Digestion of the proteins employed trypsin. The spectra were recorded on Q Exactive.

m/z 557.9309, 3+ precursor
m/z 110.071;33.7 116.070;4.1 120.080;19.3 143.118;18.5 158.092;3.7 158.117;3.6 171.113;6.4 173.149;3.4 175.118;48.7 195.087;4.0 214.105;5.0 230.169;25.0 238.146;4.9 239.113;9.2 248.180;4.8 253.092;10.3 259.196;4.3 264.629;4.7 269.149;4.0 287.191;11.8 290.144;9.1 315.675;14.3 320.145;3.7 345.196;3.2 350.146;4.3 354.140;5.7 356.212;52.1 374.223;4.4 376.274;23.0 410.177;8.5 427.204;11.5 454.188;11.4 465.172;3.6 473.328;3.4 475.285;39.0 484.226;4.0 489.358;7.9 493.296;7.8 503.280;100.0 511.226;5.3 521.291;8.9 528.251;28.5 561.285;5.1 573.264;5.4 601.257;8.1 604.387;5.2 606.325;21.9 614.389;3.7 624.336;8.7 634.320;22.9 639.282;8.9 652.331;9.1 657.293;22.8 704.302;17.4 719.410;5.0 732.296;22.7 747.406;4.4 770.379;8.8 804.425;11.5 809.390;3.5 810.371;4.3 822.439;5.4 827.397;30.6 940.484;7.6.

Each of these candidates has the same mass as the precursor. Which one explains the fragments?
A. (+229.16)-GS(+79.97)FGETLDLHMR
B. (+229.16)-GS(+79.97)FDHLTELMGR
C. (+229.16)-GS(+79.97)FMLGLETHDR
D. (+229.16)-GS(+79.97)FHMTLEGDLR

C = (+229.16)-GS(+79.97)FMLGLETHDR.

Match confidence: high
Ions assigned: 110.071: H immonium | 120.080: F immonium | 143.118: internal LG-CO | 158.092: y1-NH3+ | 171.113: internal LG | 175.118: y1+ | 214.105: y3++ | 230.169: intact tag | 239.113: internal TH | 253.092: internal HD | 259.196: a1+ | 264.629: y4++ | 287.191: b1+ | 290.144: y2+ | 320.145: y5-H2O++ | 354.140: internal THD | 356.212: b2-H3PO4+ | 410.177: y3-NH3+ | 427.204: y3+ | 454.188: b2+ | 503.280: b3-H3PO4+ | 511.226: y4-NH3+ | 528.251: y4+ | 573.264: a3+ | 601.257: b3+ | 634.320: b4-H3PO4+ | 639.282: y5-H2O+ | 657.293: y5+ | 704.302: a4+ | 732.296: b4+ | 747.406: b5-H3PO4+ | 770.379: y6+ | 804.425: b6-H3PO4+ | 809.390: y7-H2O+ | 810.371: y7-NH3+ | 827.397: y7+ | 940.484: y8+